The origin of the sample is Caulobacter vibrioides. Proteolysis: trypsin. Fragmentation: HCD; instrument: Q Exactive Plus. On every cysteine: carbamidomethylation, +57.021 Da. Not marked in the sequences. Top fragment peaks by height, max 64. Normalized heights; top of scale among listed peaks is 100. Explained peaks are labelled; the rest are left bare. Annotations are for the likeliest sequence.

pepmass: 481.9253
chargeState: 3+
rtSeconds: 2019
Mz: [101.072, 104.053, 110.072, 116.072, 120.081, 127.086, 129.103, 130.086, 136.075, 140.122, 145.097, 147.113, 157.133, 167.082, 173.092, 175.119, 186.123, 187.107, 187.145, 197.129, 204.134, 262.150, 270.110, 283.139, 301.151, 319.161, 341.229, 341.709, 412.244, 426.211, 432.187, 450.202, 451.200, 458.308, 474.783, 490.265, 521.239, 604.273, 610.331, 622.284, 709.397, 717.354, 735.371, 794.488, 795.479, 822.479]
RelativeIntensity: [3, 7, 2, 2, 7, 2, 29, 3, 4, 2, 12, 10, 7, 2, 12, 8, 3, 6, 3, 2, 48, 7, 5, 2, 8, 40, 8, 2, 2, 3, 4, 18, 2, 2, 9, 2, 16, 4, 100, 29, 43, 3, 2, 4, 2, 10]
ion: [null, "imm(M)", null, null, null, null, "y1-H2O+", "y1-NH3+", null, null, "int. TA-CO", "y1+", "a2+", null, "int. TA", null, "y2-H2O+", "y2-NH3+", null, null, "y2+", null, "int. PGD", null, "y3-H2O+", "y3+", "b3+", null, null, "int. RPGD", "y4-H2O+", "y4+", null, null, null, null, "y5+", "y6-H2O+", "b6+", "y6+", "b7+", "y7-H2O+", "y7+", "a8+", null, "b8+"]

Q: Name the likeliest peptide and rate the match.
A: AIRPGDVLTAMN(+0.98)GK
Assignment confidence: 99%
Close rivals: none close

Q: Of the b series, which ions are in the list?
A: b3, b6, b7 and b8.

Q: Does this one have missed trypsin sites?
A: No.

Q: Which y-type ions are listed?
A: y1, y2, y3, y4, y5, y6 and y7.

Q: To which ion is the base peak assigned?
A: At m/z 610.331 the ion is b6+, which denotes the first 6 residues (AIRPGD), charge 1+.